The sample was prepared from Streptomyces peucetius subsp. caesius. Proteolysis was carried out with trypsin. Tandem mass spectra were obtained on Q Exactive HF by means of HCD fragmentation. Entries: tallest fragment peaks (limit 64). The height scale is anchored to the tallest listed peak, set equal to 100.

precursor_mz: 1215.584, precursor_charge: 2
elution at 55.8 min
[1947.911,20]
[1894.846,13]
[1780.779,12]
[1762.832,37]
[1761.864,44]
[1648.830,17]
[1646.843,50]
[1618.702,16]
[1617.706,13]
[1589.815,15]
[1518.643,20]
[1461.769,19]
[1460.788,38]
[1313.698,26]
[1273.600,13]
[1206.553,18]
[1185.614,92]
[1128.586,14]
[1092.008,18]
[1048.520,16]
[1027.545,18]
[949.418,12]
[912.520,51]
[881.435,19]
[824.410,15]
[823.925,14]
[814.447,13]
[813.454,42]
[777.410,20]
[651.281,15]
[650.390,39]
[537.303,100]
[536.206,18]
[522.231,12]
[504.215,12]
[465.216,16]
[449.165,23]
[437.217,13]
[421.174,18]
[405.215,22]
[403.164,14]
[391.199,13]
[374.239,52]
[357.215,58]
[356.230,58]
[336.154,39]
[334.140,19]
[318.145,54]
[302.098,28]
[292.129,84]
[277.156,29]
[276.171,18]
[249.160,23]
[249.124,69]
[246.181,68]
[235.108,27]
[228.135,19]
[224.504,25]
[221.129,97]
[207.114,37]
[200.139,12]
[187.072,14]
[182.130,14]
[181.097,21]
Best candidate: TFSFGEN(+0.98)GEFKGTDVYLYQVK
Match confidence: 0.99
Elemental formula: C113H160N24O36
Theoretical neutral mass: 2429.1427 Da
Backbone bonds with an ion: 17 of 20
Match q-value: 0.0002
Order not fixed by the main ion series: T1-F2, G5-E6, V20-K21
Fragment matches: y4 = 537.303, a2 = 221.129, y10 = 1185.614, int YQ = 292.129, b2 = 249.124, y2 = 246.181, y3-H2O = 356.230, y3-NH3 = 357.215, b3-H2O = 318.145, y3 = 374.239, y7 = 912.520, y14 = 1646.843, y15 = 1761.864, y6 = 813.454, b3 = 336.154, y5 = 650.390, y12 = 1460.788, int FS-CO = 207.114, int YL = 277.156, int GEN(+0.98) = 302.098, int FS = 235.108, y11 = 1313.698, int YL-CO = 249.160, int FGEN(+0.98) = 449.165, int EFK = 405.215, y17 = 1947.911, b14 = 1518.643, int FGE = 334.140, y15^2 = 881.435, int QV = 228.135, y8 = 1027.545, precursor-H2O^2 = 1206.553, int FK = 276.171, int SFGE = 421.174, b4-H2O = 465.216, b15 isotope = 1618.702, b6-H2O = 651.281, y13 = 1589.815, int GE = 187.072, y14^2 = 823.925, y9 = 1128.586, b15 = 1617.706, int YQV = 391.199, b16 = 1780.779, b5-H2O = 522.231, int QV-CO = 200.139